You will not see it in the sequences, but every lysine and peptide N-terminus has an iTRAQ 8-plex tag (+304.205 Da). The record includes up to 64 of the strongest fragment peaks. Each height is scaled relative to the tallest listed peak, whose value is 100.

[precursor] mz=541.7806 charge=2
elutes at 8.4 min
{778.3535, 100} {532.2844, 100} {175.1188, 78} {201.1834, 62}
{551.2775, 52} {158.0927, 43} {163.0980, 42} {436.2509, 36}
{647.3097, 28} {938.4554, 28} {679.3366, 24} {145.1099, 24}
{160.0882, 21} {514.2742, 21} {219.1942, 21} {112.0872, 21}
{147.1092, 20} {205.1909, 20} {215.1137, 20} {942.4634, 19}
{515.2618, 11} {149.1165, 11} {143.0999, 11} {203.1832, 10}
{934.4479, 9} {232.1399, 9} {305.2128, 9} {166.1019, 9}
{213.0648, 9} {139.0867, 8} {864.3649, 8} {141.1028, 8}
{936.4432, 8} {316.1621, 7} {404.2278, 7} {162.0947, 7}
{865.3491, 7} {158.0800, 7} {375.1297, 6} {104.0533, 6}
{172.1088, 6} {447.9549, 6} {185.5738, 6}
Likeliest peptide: MDQATGR [secure, 99%]
Molecular formula: C36[13C]7H75N14[15N]O15S
Calculated mass: 1081.5493 Da
Error: -2.4 ppm
Protein match: Heterogeneous nuclear ribonucleoprotein A/B (A0A3Q1HAS9)
Residues: 105-111
Protein's organism: Acanthochromis polyacanthus
Neutral mass: 1081.547 Da
Residues whose order the peaks leave open: A4-T5
Fragment matches:
imm. M 104.0533
imm. R-NH3 112.0872
y1-NH3+ 158.0927
y1+ 175.1188
y2-NH3+ 215.1137
y2+ 232.1399
intact tag 305.2128
y3-NH3+ 316.1621
y4+ 404.2278
b1+ 436.2509
y5-H2O+ 514.2742
y5-NH3+ 515.2618
y5+ 532.2844
b2+ 551.2775
y6+ 647.3097
b3+ 679.3366

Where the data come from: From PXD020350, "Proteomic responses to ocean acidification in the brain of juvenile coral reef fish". Species: Acanthochromis polyacanthus. Sample details: material: whole brain; time: juvenile, 5 weeks old; extract: protein, tryptic peptides, SCX fractionated; mixed channels: control and elevated CO2 (short-term, long-term, inter-generational) for sensitive and tolerant parental phenotypes. The protein sample was treated with trypsin for digestion. Analysis was carried out on Q Exactive HF.